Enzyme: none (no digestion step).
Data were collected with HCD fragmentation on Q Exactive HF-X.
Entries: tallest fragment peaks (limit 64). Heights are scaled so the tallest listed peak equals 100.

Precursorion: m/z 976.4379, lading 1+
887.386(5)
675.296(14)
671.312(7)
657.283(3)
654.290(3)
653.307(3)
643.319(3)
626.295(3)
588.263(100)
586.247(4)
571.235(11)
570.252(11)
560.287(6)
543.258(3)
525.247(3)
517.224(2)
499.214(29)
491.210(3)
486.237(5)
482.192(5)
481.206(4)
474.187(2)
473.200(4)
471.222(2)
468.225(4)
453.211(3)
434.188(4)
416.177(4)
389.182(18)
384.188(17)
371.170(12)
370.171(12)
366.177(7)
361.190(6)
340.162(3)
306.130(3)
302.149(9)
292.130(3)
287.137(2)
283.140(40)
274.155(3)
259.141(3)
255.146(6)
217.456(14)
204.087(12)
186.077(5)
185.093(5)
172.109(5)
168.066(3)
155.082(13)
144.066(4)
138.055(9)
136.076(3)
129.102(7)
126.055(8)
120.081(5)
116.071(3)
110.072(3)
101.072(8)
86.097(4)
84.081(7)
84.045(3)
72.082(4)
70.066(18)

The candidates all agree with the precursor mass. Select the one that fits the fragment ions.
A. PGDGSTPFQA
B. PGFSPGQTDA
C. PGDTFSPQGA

Choice B, PGFSPGQTDA.

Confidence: 99%
Annotated peaks: 306.130: y3 | 434.188: y4 | 491.210: y5 | 588.263: y6 | 675.296: y7 | 155.082: b2 | 302.149: b3 | 389.182: b4 | 486.237: b5 | 543.258: b6 | 671.312: b7 | 887.386: b9 | 416.177: y4-H2O | 473.200: y5-H2O | 474.187: y5-NH3 | 570.252: y6-H2O | 571.235: y6-NH3 | 657.283: y7-H2O | 468.225: b5-H2O | 525.247: b6-H2O | 653.307: b7-H2O | 654.290: b7-NH3 | 274.155: a3 | 361.190: a4 | 643.319: a7 | 185.093: internal SP | 283.140: internal PGQ | 287.137: internal GQT | 292.130: internal GFS | 370.171: internal SPGQ | 384.188: internal PGQT | 499.214: internal PGQTD | 70.066: immonium P | 84.045: immonium Q-NH3 | 101.072: immonium Q | 120.081: immonium F